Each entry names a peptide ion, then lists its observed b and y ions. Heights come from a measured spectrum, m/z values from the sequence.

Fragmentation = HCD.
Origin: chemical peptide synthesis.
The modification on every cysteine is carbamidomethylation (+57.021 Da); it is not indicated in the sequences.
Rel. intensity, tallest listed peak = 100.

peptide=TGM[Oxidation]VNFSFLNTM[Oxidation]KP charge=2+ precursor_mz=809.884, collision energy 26
  116.071   9 = y1
  159.076   4 = b2
  244.166   33 = y2
  306.112   91 = b3
  391.201   18 = y3
  405.180   38 = b4
  492.249   33 = y4
  519.223   26 = b5
  606.292   57 = y5
  607.797   1 = y10++
  657.332   2 = y11++
  666.292   36 = b6
  719.376   37 = y6
  730.849   11 = y12++
  752.352   6 = b13++
  753.324   11 = b7
  759.360   4 = y13++
  866.444   37 = y7
  900.392   12 = b8
  953.476   100 = y8
  1013.476   16 = b9
  1100.544   55 = y9
  1127.519   11 = b10
  1214.587   93 = y10
  1228.567   7 = b11
  1313.656   45 = y11
  1375.602   10 = b12
  1460.691   1 = y12
  1503.697   1 = b13

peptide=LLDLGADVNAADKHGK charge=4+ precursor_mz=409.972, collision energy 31
  147.113   18 = y1
  204.134   36 = y2
  227.175   33 = b2
  235.148   2 = y4++
  292.661   4 = y5++
  328.180   19 = y6++
  341.193   67 = y3
  342.202   100 = b3
  363.698   45 = y7++
  420.720   64 = y8++
  455.286   10 = b4
  469.288   30 = y4
  470.254   41 = y9++
  512.308   28 = b5
  527.767   38 = y10++
  563.286   11 = y11++
  583.345   3 = b6
  584.315   38 = y5
  591.797   30 = y12++
  648.339   4 = y13++
  655.352   72 = y6
  698.372   15 = b7
  726.389   55 = y7
  840.432   53 = y8

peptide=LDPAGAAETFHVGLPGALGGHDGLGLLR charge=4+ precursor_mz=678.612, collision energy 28
  175.119   3 = y1
  229.118   59 = b2
  288.203   1 = y2
  326.171   5 = b3
  397.208   7 = b4
  401.287   1 = y3
  440.754   7 = y8++
  444.918   6 = y14+++
  454.230   3 = b5
  458.309   3 = y4
  469.264   5 = y9++
  497.775   9 = y10++
  525.267   4 = b6
  534.642   1 = y17+++
  554.317   6 = y11++
  571.393   1 = y5
  580.329   12 = y18+++
  589.836   2 = y12++
  596.304   1 = b7
  605.299   1 = b12++
  618.346   5 = y13++
  628.414   8 = y6
  633.809   1 = b13++
  663.034   5 = y20+++
  666.873   49 = y14++
  690.351   1 = b14++
  695.345   1 = b22+++
  706.048   6 = y21+++
  723.415   4 = y15++
  729.727   20 = y22+++
  743.441   6 = y7
  751.926   32 = y16++
  753.406   16 = y23+++
  772.413   87 = y24+++
  796.092   45 = y25+++
  801.460   12 = y17++
  828.443   100 = y26+++
  866.786   8 = y27+++
  869.989   5 = y18++
  880.500   2 = y8
  937.521   2 = y9
  943.523   3 = y19++
  994.047   2 = y20++
  994.543   9 = y10
  1058.568   2 = y21++
  1094.087   2 = y22++
  1107.627   2 = y11
  1158.116   2 = y24++
  1193.635   1 = y25++
  1332.738   3 = y14

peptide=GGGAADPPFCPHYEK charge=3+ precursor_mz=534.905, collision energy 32
  115.050   4 = b2
  147.113   5 = y1
  172.072   16 = b3
  243.109   12 = b4
  276.155   3 = y2
  314.146   4 = b5
  337.169   1 = y5++
  417.184   1 = y6++
  429.173   2 = b6
  439.219   4 = y3
  490.718   1 = y7++
  526.226   1 = b7
  539.245   15 = y8++
  576.278   2 = y4
  587.771   100 = y9++
  623.278   1 = b8
  645.285   2 = y10++
  673.330   10 = y5
  680.803   1 = y11++
  770.347   1 = b9
  833.361   4 = y6
  980.429   4 = y7
  1077.482   15 = y8
  1174.535   2 = y9

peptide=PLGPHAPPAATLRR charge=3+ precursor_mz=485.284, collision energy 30
  175.119   26 = y1
  211.144   13 = b2
  268.166   13 = b3
  392.743   4 = y7++
  441.269   51 = y8++
  444.304   2 = y3
  476.788   61 = y9++
  545.317   37 = y10++
  573.314   11 = b6
  593.844   40 = y11++
  622.355   100 = y12++
  670.367   3 = b7
  678.897   23 = y13++
  784.479   4 = y7
  881.532   14 = y8

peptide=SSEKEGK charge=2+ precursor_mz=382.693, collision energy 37
  147.113   38 = y1
  175.071   35 = b2
  204.134   100 = y2
  295.661   2 = y5++
  333.177   76 = y3
  339.177   29 = y6++
  432.209   2 = b4
  461.272   73 = y4
  561.251   7 = b5
  590.314   41 = y5
  677.346   35 = y6

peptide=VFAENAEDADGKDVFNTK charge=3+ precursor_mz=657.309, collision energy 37
  147.113   94 = y1
  247.144   100 = b2
  248.160   42 = y2
  318.181   13 = b3
  362.203   43 = y3
  509.272   62 = y4
  561.267   9 = b5
  605.291   21 = y11++
  608.340   37 = y5
  669.812   11 = y12++
  705.331   31 = y13++
  723.367   48 = y6
  762.352   23 = y14++
  862.392   20 = y16++
  908.484   50 = y8
  1023.511   23 = y9
  1094.548   33 = y10
  1209.575   43 = y11
  1338.617   23 = y12
  1409.654   11 = y13

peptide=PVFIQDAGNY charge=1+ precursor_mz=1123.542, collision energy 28
  182.081   1 = y1
  197.128   27 = b2
  296.124   2 = y2
  344.197   100 = b3
  353.146   2 = y3
  457.281   40 = b4
  539.210   4 = y5
  585.340   44 = b5
  667.268   22 = y6
  700.366   48 = b6
  771.404   22 = b7
  780.352   7 = y7
  828.425   9 = b8
  927.421   4 = y8
  942.468   13 = b9
  1026.489   1 = y9